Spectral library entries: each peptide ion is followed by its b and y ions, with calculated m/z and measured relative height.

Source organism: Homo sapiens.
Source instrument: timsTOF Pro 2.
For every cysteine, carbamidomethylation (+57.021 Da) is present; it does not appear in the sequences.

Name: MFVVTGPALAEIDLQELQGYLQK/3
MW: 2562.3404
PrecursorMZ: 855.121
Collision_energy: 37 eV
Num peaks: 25
279.116 769 b2
378.185 999 b3
388.255 559 y3
477.253 779 b4
551.319 390 y4
578.301 759 b5
608.340 430 y5
610.338 889 y10++
635.322 809 b6
736.399 709 y6
803.412 599 b8
849.483 430 y7
916.494 320 y16++
916.496 749 b9
965.020 539 y17++
978.525 360 y8
993.531 679 y18++
1044.055 519 y19++
1093.589 470 y20++
1106.584 300 y9
1116.576 440 b11
1219.668 220 y10
1334.695 490 y11
1344.687 519 b13
1457.771 100 b14

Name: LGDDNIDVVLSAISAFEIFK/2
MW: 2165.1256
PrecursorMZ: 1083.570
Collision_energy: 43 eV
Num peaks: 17
536.308 390 y4
628.294 463 b6
683.376 82 y5
743.321 191 b7
841.445 200 y7
842.389 236 b8
941.457 200 b9
954.529 999 y8
1025.567 354 y9
1054.542 82 b10
1112.599 509 y10
1141.573 400 b11
1212.611 390 b12
1225.683 272 y11
1324.751 363 y12
1325.695 173 b13
1423.820 100 y13

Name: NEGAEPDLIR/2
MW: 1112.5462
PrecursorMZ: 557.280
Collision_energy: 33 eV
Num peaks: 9
244.093 403 b2
301.114 263 b3
401.287 654 y3
516.314 579 y4
613.367 999 y5
742.409 205 y6
813.446 234 y7
826.358 631 b8
870.468 403 y8